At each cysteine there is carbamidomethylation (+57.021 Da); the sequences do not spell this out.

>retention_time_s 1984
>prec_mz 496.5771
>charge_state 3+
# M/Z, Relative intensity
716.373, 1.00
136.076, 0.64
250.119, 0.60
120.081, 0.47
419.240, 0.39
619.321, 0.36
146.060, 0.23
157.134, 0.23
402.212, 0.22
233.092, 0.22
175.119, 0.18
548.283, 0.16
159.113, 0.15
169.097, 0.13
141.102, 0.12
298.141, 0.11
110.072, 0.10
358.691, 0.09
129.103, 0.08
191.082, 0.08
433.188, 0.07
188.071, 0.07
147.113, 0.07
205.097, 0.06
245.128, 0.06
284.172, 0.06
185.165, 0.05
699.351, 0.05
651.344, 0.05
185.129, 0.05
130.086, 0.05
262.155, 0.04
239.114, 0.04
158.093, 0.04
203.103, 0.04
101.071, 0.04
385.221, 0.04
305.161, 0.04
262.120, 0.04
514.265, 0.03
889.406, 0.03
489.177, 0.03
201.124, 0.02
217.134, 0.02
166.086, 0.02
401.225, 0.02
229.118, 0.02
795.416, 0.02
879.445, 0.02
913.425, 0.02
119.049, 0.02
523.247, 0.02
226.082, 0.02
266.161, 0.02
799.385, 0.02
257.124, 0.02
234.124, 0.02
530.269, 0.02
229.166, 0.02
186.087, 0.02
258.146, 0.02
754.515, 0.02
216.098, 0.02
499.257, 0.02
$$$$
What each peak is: 110.072 = imm H, 120.081 = imm F, 129.103 = y1-H2O+, 130.086 = y1-NH3+, 147.113 = y1+, 157.134 = a2+, 185.129 = b2+, 266.161 = y2-H2O+, 284.172 = y2+, 385.221 = y3+, 514.265 = y4+, 799.385 = y7+, 913.425 = y8+
Interpretation: ALFNENGDIETHK
Reliability: 0.99
Molecular formula: C64H98N18O23; Theoretical neutral mass: 1486.7052 Da; Bonds covered: 7 of 12; Source protein: Ribonucleoside-diphosphate reductase subunit beta (nrdF, S6A821); Residues whose order the peaks leave open: A1-L2, F3-E5, G7-I9
Probable co-eluting peptide: NYPAEPFR [z=2] - 175.119 = y1+, 419.240 = y3+, 548.283 = y4+, 619.321 = y5+, 716.373 = y6+

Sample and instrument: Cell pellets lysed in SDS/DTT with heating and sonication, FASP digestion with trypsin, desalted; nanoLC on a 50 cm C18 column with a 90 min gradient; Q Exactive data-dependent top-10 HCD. The digest was prepared with trypsin. Measured on Q Exactive.